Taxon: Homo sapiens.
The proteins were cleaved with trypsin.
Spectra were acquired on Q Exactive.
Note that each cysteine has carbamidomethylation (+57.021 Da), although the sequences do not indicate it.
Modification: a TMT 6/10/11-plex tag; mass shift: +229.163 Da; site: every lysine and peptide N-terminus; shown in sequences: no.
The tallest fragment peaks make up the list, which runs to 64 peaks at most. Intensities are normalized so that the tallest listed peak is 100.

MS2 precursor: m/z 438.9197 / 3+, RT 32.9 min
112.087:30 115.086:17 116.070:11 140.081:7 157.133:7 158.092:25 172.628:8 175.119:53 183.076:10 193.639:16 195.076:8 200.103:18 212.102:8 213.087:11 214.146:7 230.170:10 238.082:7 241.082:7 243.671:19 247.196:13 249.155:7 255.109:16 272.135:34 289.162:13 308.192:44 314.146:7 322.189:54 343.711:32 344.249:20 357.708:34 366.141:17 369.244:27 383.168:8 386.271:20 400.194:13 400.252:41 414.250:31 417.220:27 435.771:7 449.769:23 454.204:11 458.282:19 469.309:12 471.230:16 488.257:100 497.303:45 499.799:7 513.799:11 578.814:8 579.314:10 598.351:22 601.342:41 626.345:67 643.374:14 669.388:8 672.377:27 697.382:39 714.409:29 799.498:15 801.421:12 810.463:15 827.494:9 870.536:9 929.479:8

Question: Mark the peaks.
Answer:
imm. R-NH3	112.087
y(1)-NH3	158.092
y(1)	175.119
b(1)++	193.639
int AQ	200.103
intact tag	230.170
b(2)-NH3++	249.155
y(2)-NH3	272.135
y(2)	289.162
int AQN	314.146
b(3)++	322.189
b(4)++	357.708
b(1)	386.271
y(3)-NH3	400.194
b(5)++	414.250
y(3)	417.220
b(6)++	449.769
y(4)-NH3	471.230
y(4)	488.257
b(2)-NH3	497.303
b(7)++	513.799
y(5)	601.342
b(3)-NH3	626.345
b(3)	643.374
y(6)	672.377
b(4)-NH3	697.382
b(4)	714.409
a(5)	799.498
y(7)	801.421
b(5)-NH3	810.463
b(5)	827.494
y(8)	929.479

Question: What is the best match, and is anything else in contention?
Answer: RQEAIAQNR
Estimated confidence: 0.99

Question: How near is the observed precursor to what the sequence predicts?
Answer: m/z calculated: 438.9195. Resulting error: +0.4 ppm.